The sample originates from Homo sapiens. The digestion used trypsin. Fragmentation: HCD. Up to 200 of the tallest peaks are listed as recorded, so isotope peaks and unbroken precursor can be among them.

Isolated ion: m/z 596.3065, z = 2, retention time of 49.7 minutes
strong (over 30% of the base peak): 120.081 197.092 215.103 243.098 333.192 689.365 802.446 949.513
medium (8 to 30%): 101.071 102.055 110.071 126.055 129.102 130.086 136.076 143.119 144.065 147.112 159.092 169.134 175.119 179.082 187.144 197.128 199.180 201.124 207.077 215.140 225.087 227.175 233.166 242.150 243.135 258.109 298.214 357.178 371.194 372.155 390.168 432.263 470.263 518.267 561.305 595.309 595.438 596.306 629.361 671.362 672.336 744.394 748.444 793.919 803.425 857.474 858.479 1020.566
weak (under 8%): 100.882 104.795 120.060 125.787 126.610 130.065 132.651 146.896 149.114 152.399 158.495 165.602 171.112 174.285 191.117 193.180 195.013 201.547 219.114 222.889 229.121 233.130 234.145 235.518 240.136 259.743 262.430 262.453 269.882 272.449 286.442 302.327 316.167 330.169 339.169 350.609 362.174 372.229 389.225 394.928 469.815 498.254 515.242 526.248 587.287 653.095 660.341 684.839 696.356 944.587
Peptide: [Acetyl]-EAFLQEVWK
Posterior probability: 99%
Mods: acetylation on the N-terminus; Mass error: +1.1 ppm; Intensity explained: 59%; Cleavages seen: 8 of 8; Protein: Valine--tRNA ligase (VARS1, P26640); Protein positions: 410-418; Species: Homo sapiens; Order not fixed by the main ion series: none
Marked peaks: 243.098 is b2 | 802.446 is y6 | 120.081 is imm. F | 215.103 is a2 | 949.513 is y7 | 689.365 is y5 | 333.192 is y2 | 144.065 is a1 | 561.305 is y4 | 225.087 is b2-H2O | 159.092 is imm. W | 672.336 is y5-NH3 | 147.112 is y1 | 102.055 is imm. E | 432.263 is y3 | 390.168 is b3 | 258.109 is int. QE | 129.102 is y1-H2O | 371.194 is int. LQE | 1020.566 is y8 | 596.306 is parent^2 | 372.155 is b3-H2O | 242.150 is int. LQ | 130.086 is y1-NH3 | 470.263 is int. LQEV | 357.178 is int. QEV | 671.362 is y5-H2O | 101.071 is imm. Q | 201.124 is int. EV-CO | 362.174 is a3 | 229.121 is int. EV | 339.169 is int. QEV-H2O | 316.167 is y2-NH3 | 219.114 is int. AF | 191.117 is int. AF-CO